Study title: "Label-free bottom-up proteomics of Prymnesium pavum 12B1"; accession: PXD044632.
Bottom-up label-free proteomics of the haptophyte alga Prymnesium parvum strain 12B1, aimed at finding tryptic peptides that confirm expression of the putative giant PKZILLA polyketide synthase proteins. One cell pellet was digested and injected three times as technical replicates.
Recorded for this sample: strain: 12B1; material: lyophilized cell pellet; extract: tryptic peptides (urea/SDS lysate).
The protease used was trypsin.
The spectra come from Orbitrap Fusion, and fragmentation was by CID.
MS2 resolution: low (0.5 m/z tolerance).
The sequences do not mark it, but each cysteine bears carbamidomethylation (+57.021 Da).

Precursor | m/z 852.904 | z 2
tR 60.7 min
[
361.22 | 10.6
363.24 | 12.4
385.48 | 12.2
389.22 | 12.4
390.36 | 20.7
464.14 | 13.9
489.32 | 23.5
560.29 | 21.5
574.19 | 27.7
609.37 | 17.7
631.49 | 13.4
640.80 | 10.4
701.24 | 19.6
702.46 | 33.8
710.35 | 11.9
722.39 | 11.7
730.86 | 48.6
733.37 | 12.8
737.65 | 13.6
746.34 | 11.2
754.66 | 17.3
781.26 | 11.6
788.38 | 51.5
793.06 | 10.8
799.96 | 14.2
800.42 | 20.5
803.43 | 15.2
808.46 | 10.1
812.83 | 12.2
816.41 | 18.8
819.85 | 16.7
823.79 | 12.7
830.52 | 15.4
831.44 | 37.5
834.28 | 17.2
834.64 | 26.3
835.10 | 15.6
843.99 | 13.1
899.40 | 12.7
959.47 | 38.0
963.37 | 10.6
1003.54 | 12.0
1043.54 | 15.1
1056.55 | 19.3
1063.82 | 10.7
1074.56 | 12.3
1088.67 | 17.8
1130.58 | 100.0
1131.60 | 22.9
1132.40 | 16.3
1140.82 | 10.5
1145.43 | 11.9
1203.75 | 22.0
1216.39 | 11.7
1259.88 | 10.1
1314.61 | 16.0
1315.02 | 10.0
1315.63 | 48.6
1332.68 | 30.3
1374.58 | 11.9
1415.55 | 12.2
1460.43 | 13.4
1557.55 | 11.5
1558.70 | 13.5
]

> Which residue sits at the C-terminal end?
K, lysine.

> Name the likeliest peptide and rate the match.
MIQEDEQEAAAVTAAK
Reliability: high, 99%
Runners-up: none

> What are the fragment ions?
390.36 -> y(4), 489.32 -> y(5) +V, 560.29 -> y(6) +A, 631.49 -> y(7) +A, 702.46 -> y(8) +A, 831.44 -> y(9) +E, 959.47 -> y(10) +Q, 1088.67 -> y(11) +E, 1203.75 -> y(12) +D, 1332.68 -> y(13) +E, 730.86 -> y(14)++ +Q, 746.34 -> b(6), 1003.54 -> b(8) +QE, 1074.56 -> b(9) +A, 1145.43 -> b(10) +A, 1216.39 -> b(11) +A, 1315.63 -> b(12) +V, 1558.70 -> b(15) +TAA, 1314.61 -> y(13)-H2O, 1056.55 -> b(9)-H2O, 843.99 -> p-H2O++

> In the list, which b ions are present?
b6, b8, b9, b10, b11, b12 and b15.

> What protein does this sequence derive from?
Nucleolar protein 16 (AB1Y20_008621, A0AB34IV17), residues 153 to 168.

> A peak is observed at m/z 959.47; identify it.
The peak at m/z 959.47 is assigned to y(10), which represents the last 10 residues (QEAAAVTAAK), charge 1+.

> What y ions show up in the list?
y4, y5, y6, y7, y8, y9, y10, y11, y12, y13 and y14.